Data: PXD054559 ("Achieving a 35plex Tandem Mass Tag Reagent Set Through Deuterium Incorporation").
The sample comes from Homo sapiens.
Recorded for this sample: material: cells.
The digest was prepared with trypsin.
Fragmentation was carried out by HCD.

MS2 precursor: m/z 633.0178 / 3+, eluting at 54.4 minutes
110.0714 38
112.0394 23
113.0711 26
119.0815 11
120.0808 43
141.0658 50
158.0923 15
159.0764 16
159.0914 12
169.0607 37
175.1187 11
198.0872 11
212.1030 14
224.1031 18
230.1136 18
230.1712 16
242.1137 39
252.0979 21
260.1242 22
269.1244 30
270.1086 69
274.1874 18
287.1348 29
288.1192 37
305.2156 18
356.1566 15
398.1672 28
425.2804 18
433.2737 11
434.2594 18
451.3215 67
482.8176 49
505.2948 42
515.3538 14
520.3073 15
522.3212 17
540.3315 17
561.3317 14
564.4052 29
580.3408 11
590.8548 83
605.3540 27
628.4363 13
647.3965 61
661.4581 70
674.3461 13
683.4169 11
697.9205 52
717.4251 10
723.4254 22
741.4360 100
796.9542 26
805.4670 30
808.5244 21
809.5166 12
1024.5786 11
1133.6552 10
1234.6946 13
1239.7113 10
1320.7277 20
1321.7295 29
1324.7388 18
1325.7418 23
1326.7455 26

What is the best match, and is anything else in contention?
[Acetyl]-SGTQSTITDRFPLK[TMTpro]
Confidence: 0.99

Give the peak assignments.
ion	m/z
imm(F)	120.0808
a2+	159.0764
b2-H2O+	169.0607
int(TQ-H2O)	212.1030
int(TQ)	230.1136
a3+	260.1242
int(GTQ-H2O)	269.1244
b3-H2O+	270.1086
int(GTQ)	287.1348
b3+	288.1192
whole tag	305.2156
b4-H2O+	398.1672
y1+	451.3215
y5++	482.8176
y6++	540.3315
y2+	564.4052
y7++	590.8548
y8++	647.3965
y3+	661.4581
y9++	697.9205
y10++	741.4360
y11-NH3++	796.9542
y11++	805.4670
y4+	808.5244

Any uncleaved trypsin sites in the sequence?
1: after R10.

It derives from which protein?
Rho guanine nucleotide exchange factor 12 (ARHGEF12, Q9NZN5), residues 2 to 15.

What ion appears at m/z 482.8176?
m/z 482.8176 = y5++; the last 5 residues (RFPLK), charge 2+.

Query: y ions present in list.
y1, y2, y3, y4, y5, y6, y7, y8, y9, y10 and y11.